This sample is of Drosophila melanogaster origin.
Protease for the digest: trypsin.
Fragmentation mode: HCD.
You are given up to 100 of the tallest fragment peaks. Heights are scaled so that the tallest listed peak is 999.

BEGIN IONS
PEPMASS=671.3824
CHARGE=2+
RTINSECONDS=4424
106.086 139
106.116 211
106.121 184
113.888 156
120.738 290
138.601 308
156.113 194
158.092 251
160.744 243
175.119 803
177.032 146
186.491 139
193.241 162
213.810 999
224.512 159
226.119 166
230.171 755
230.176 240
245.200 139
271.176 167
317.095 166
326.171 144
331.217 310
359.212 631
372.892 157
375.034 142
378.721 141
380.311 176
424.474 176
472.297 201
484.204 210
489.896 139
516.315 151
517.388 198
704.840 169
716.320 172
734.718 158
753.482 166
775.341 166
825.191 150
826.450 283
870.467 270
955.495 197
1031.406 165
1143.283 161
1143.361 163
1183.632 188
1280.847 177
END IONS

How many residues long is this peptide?
The peptide has 10 residues.

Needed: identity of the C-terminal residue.
R, that is, arginine.

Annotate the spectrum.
{"158.092": "y1-NH3+", "175.119": "y1+", "226.119": "int PGA", "230.171": "intact tag", "271.176": "y2-NH3+", "331.217": "a1+", "359.212": "b1+", "472.297": "b2+", "484.204": "int PGAEE", "516.315": "y4+", "826.450": "b6+", "870.467": "y8+", "955.495": "b7+"}

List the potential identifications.
  [+229.1629]-ELPGAEEVLR | secure

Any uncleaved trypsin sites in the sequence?
No.